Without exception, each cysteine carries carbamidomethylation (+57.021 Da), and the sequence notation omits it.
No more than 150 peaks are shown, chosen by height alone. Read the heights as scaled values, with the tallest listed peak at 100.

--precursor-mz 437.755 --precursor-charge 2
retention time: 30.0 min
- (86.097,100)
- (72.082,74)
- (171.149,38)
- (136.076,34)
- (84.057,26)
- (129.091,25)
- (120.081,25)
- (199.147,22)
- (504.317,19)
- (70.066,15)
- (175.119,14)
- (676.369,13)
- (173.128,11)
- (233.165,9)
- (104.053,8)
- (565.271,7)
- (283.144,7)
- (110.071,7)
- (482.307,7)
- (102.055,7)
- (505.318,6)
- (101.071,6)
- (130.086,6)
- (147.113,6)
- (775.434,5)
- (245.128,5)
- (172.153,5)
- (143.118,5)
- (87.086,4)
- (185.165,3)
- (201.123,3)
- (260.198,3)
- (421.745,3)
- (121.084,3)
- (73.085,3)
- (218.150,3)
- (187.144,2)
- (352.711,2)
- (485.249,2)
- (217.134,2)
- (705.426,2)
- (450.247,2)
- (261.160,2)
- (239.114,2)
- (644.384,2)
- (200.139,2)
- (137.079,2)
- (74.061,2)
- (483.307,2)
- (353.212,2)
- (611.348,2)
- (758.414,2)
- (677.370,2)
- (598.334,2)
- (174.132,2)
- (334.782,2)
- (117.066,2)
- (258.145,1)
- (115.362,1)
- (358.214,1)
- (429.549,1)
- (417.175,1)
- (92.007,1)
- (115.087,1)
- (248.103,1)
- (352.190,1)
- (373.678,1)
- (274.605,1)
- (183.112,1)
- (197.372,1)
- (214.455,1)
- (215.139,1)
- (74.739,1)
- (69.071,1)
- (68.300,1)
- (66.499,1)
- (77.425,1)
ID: VVGDPFIK
Probability correct: 0.95
Competing matches: nothing close
Modified residues: none; Explained intensity: 61%; Cleavages seen: 5 of 7; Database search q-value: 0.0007; Order not fixed by the main ion series: G3-D4, P5-F6
Identified fragments: 70.066 -> imm P, 72.082 -> imm V, 73.085 -> imm V iso1, 86.097 -> imm L/I, 120.081 -> imm F, 121.084 -> imm F iso1, 130.086 -> y1-17, 147.113 -> y1, 171.149 -> a2, 172.153 -> a2 iso1, 199.147 -> b2, 217.134 -> int. PF-28, 233.165 -> int. FI-28, 245.128 -> int. PF, 260.198 -> y2, 261.160 -> int. FI, 358.214 -> int. PFI, 417.175 -> int. GDPF, 504.317 -> y4, 505.318 -> y4 iso1, 676.369 -> y6, 677.370 -> y6 iso1, 758.414 -> y7-17, 775.434 -> y7

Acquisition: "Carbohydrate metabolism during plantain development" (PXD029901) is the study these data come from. Sample origin: Musa AAB Group. Fruit pulp proteomes of two plantain banana cultivars were followed from bunch emergence to maturity to study starch and sugar synthesis and breakdown. Five plants per cultivar were sampled repeatedly, one fruit per plant, at successive weeks after bunch emergence (6 to 12 weeks analysed by proteomics), combined with metabolite quantification and flux modelling. The sample: material: fruit pulp; extract: phenol extraction, ammonium acetate precipitation, tryptic digest. The peptides come from proteins digested with trypsin. Instrument = Q Exactive.